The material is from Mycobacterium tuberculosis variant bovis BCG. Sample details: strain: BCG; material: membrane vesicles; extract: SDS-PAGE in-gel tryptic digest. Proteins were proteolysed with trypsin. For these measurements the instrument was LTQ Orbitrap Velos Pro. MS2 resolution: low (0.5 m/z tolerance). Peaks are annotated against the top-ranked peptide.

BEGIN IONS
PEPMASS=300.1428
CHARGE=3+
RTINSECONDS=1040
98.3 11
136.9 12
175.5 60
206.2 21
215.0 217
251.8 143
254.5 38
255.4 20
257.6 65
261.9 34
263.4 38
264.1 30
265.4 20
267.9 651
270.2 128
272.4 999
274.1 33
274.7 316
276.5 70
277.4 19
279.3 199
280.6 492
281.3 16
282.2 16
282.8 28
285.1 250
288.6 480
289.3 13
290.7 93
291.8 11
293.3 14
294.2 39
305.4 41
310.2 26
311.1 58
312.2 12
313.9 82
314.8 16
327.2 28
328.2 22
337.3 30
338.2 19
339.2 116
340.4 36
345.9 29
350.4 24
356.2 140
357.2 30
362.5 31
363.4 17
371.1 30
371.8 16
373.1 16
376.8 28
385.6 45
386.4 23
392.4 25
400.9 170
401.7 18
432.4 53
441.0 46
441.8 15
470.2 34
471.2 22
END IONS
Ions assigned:
m/z 272.4: y2 +PR
Best candidate: VDGEEPPR [low, 45%]; else none of these [low, 55%]
Precursor neutral mass: 897.407 Da